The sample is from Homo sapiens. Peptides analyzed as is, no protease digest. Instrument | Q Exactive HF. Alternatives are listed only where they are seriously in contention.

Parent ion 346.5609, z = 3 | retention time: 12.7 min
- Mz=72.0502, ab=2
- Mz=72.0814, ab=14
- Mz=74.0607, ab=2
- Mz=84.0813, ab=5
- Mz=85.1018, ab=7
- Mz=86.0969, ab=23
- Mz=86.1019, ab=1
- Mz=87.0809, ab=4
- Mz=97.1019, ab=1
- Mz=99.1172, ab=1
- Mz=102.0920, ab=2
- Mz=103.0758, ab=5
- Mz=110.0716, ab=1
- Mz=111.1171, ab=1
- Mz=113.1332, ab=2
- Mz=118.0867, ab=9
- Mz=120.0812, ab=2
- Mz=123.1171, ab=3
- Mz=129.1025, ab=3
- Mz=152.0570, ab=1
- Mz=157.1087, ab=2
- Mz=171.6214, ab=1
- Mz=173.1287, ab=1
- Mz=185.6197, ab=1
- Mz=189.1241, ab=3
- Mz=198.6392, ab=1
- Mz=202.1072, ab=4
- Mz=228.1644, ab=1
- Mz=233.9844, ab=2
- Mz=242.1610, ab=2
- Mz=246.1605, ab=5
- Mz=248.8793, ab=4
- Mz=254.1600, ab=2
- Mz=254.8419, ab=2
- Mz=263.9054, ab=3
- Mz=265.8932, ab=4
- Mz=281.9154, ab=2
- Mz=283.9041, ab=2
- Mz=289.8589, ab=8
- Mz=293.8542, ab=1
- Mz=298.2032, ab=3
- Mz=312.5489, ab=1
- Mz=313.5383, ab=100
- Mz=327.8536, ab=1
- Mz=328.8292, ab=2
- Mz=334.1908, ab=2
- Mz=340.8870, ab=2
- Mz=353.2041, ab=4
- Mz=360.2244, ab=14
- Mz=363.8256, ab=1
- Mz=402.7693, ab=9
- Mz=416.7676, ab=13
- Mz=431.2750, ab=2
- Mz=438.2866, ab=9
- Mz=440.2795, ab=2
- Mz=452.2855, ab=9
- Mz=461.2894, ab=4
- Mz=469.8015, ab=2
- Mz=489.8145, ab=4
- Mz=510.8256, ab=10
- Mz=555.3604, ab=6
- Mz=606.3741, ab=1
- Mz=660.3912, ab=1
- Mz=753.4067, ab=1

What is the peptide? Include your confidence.
RRGLPRLAV (95%)

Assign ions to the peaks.
72.0814: immonium V, 86.0969: immonium L/I, 118.0867: y1, 157.1087: b2++, 185.6197: b3++, 189.1241: y2, 242.1610: b4++, 340.8870: p-NH3+++, 353.2041: b3-NH3, 360.2244: b6-NH3++, 416.7676: b7-NH3++, 438.2866: int PRLA, 452.2855: b8-NH3++, 555.3604: y5

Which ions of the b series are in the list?
b2, b3 and b4.